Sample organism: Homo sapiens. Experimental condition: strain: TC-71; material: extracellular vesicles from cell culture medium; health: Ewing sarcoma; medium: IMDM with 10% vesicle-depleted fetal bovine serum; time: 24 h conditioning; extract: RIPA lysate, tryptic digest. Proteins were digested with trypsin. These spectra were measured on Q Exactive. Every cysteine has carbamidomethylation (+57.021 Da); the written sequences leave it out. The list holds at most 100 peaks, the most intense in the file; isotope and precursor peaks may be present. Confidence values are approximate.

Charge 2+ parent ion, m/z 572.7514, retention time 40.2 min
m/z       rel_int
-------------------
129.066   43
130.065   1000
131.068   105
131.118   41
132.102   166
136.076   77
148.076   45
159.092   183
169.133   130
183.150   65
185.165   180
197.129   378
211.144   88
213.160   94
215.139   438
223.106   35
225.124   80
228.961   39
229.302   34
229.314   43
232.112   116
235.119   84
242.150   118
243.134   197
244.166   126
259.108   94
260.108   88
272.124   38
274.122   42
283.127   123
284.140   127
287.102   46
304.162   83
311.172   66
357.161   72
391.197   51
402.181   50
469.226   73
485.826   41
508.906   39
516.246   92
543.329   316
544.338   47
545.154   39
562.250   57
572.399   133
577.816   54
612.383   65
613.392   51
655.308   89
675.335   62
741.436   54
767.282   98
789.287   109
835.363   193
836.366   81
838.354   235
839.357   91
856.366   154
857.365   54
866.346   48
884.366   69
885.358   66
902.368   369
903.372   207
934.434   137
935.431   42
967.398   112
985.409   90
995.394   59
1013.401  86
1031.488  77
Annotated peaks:
132.102,y1 +L
283.127,y2 +E(+21.98)
469.226,y4 +SV
655.308,y5 +W
902.368,y7 +SC
243.134,b2 +EI
1013.401,b8
884.366,y7-H2O
225.124,b2-H2O
995.394,b8-H2O
215.139,a2
985.409,a8
159.092,immonium W
903.372,y7 isotope
Top hit: EISCWSVEL and a sodium ion in place of a proton (+21.982 Da), position not fixed by the fragments (probable, 90%)
Neutral mass: 1143.488 Da